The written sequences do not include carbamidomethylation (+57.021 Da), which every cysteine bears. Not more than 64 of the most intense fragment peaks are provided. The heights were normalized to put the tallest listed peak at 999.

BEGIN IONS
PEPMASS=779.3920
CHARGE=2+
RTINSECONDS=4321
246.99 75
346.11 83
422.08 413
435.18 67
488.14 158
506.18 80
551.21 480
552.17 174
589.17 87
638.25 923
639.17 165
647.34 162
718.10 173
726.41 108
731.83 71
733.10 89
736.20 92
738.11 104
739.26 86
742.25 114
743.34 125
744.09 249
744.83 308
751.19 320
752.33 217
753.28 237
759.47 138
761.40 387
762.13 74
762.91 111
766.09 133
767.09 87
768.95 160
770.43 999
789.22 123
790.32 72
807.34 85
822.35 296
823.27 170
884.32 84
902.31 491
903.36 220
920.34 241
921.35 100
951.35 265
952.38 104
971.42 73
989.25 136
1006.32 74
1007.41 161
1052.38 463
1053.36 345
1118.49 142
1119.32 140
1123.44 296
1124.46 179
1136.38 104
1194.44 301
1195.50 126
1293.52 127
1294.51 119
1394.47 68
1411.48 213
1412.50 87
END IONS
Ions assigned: y3 +FQK 422.08 | y4 +E 551.21 | y5 +S 638.25 | y6 +L 751.19 | y7 +A 822.35 | y8 +E 951.35 | y9 +T 1052.38 | y10 +A 1123.44 | y11 +A 1194.44 | y12 +V 1293.52 | y12^2 647.34 | b4 435.18 | b5 +A 506.18 | b7 +TE 736.20 | b8 +A 807.34 | b9 +L 920.34 | b10 +S 1007.41 | b11 +E 1136.38 | b13 +FQ 1411.48 | b2-H2O 246.99 | b3-H2O 346.11 | b5-H2O 488.14 | b6-H2O 589.17 | b8-H2O 789.22 | b9-H2O 902.31 | b11-H2O 1118.49 | p-H2O^2 770.43 | y4 iso1 552.17 | y5 iso1 639.17 | b8-H2O iso1 790.32 | y7 iso1 823.27 | b9-H2O iso1 903.36 | b9 iso1 921.35 | y8 iso1 952.38 | y9 iso1 1053.36 | y10 iso1 1124.46 | y11 iso1 1195.50 | y12 iso1 1294.51 | b13 iso1 1412.50
Call: YTVAATEALSEFQK, probability 99%
Mods: none; Chemical formula: C70H108N16O24; Theoretical neutral mass: 1556.7722 Da; Error: -1.8 ppm; Explained intensity: 72%; Backbone bonds with an ion: 11 of 13; Precursor neutral mass: 1556.769 Da; Stretches of unproven order: Y1-T2, F12-Q13

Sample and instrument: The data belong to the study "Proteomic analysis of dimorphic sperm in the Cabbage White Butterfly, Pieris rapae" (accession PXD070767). Sample: Pieris rapae rapae. Sample details: health: wild-caught adult male. Protein cleavage by trypsin. Mass spectrometer Orbitrap Fusion Lumos, fragmentation CID. The fragment scans are low resolution (about ±0.5 m/z).